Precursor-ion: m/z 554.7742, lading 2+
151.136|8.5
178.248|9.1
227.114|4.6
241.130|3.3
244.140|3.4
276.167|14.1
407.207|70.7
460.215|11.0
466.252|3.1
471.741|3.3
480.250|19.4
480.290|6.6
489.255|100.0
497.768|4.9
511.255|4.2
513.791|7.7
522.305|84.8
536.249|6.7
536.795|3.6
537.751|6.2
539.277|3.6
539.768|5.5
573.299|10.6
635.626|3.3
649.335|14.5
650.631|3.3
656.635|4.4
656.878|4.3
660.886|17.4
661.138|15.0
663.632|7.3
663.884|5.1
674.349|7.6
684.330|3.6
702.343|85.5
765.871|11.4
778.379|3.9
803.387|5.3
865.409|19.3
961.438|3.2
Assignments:
407.207,y3 +TRM
536.249,y4 +E
649.335,y5 +L
778.379,y6 +E
865.409,y7 +S
511.255,y8++ +R
244.140,b2 +SR
460.215,b4 +SE
573.299,b5 +L
702.343,b6 +E
803.387,b7 +T
480.250,b8++ +R
227.114,b2-NH3
684.330,b6-H2O
471.741,b8-NH3++
674.349,a6
Shortlist: {"SRSELETRM": "secure"}
Chemical formula: C43H77N15O17S
Calculated mass: 1107.5343 Da
Mass error: -0.4 ppm
Cleavages seen: 8 of 8
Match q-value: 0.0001
Taxon: Homo sapiens

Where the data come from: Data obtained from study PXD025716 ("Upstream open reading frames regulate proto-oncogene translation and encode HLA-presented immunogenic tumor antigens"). The sample was prepared from Homo sapiens. Immunopeptidome study searching for HLA class I ligands derived from upstream open reading frames (uORFs) in malignant and benign tissues to find tumor-associated antigens. This deposit holds only benign CD34-enriched hematopoietic progenitor cells from five donors, each measured in 3 to 5 technical replicate injections. Sample details: material: CD34-enriched hematopoietic progenitor cells from mobilized blood; clinical group: benign (no hematological malignancy); extract: HLA class I peptides (W6/32 immunoaffinity); method: nano-LC-MS/MS, Orbitrap Fusion Lumos, CID, positive. Enzyme: none (no digestion step). Ions fragmented via CID.